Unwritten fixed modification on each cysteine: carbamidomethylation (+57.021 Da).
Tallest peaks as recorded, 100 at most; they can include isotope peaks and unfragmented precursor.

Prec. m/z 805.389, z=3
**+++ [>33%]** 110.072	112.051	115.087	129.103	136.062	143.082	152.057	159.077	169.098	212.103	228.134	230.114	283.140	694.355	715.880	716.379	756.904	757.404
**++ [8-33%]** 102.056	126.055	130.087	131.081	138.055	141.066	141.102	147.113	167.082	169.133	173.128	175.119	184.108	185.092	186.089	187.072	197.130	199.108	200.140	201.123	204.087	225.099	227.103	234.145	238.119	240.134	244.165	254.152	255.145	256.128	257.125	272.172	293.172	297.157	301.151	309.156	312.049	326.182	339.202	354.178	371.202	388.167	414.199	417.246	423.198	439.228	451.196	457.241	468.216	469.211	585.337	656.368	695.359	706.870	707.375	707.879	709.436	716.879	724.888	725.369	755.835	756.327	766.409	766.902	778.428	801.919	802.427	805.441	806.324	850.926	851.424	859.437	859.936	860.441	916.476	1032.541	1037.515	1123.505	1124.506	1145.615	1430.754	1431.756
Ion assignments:
y1	147.113
y2	234.145
y3	371.202
b2	143.082
b3	230.114
b4	301.151
y1-H2O	129.103
y1-NH3	130.087
y7-H3PO4	778.428
y13-H3PO4	1430.754
y13-H3PO4 2+	715.880
y14-H3PO4 2+	766.409
y15-H3PO4 2+	801.919
y16-H3PO4 2+	859.437
b3-H2O	212.103
b4-H2O	283.140
b5-H2O	354.178
b6-H2O	468.216
a2	115.087
internal AAN	257.125
internal ANLD	414.199
imm E	102.056
imm H	110.072
y13-H3PO4 2+ isotope	716.379
y13-H3PO4 2+ 2nd isotope	716.879
y14-H3PO4 2+ isotope	766.902
y15-H3PO4 2+ isotope	802.427
y16-H3PO4 2+ isotope	859.936
y16-H3PO4 2+ 2nd isotope	860.441
y13-H3PO4 isotope	1431.756
ID: AASAANLDATPEVNGRPIS(ph)QHSK
Est. probability: 0.98
Chemical formula: C97H161N32O38P
Explained intensity: 38%
Backbone bonds with an ion: 6 of 22
Neutral mass: 2413.145 Da

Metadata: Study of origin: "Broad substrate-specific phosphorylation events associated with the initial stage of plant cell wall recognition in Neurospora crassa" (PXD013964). The sample was prepared from Neurospora crassa. Recorded for this sample: strain: FGSC 2489; genotype: wild type; medium: Vogel's salts, pre-grown on 2% sucrose; treatment: D-xylose; dose: 2 mM; time: 2 minute; extract: IMAC phosphopeptide enrichment. The peptides were measured on Q Exactive.